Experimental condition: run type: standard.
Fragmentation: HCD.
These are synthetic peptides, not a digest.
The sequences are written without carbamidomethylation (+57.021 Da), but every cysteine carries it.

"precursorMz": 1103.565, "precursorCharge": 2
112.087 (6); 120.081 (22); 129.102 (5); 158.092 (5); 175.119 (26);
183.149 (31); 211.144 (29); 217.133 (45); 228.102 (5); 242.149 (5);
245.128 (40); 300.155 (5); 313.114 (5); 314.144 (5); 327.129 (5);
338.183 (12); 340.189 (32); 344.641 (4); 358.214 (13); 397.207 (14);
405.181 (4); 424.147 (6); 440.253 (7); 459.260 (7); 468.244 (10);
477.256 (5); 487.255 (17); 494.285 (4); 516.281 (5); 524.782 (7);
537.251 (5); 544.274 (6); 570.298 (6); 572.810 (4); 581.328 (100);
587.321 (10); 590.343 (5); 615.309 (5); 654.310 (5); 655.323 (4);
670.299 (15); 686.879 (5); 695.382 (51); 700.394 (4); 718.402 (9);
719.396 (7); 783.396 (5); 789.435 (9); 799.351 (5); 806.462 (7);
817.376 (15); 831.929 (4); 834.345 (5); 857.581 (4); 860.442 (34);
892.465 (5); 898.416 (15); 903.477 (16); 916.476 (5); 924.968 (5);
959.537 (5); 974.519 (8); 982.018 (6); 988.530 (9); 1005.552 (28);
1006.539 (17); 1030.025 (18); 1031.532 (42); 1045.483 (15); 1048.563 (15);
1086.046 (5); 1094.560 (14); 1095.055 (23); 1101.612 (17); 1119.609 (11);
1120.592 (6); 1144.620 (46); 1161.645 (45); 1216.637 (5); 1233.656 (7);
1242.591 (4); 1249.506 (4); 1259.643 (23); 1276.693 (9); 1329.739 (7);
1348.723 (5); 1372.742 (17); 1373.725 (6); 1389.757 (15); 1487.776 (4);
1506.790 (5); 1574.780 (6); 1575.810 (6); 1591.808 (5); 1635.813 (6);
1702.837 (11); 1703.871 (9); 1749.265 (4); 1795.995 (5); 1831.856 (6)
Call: FPLEGASDLDIGANAQLRYR, probability 99%
Mods: none
Calculated mass: 2205.1178 Da
Cleavages seen: 13 of 19
Order not fixed by the main ion series: S7-D8, L9-D10, G12-N14, A15-L17
Annotation: {"y1": 175.119, "y2": 338.183, "y3": 494.285, "y6": 806.462, "y9": 1048.563, "y10": 1161.645, "y10++": 581.328, "y12": 1389.757, "y12++": 695.382, "y14": 1591.808, "y15++": 831.929, "y16++": 860.442, "y17++": 924.968, "y19++": 1030.025, "b2": 245.128, "b3": 358.214, "b4": 487.255, "b5": 544.274, "b6": 615.309, "b8": 817.376, "b10": 1045.483, "y1-NH3": 158.092, "y3-NH3": 477.256, "y4-NH3": 590.343, "y5-NH3": 718.402, "y6-NH3": 789.435, "y7-NH3": 903.477, "y8-NH3": 974.519, "y9-NH3": 1031.532, "y10-NH3": 1144.620, "y10-NH3++": 572.810, "y11-NH3": 1259.643, "y12-NH3": 1372.742, "y14-NH3": 1574.780, "y16-NH3": 1702.837, "a2": 217.133, "a4": 459.260, "a5": 516.281, "a6": 587.321, "p-H2O++": 1094.560, "p-NH3++": 1095.055, "int. PL-CO": 183.149, "int. PL": 211.144, "int. QL": 242.149, "int. LEG": 300.155, "int. NAQ": 314.144, "int. PLEG": 397.207, "int. PLEGA": 468.244, "immonium R-NH3": 112.087, "immonium F": 120.081}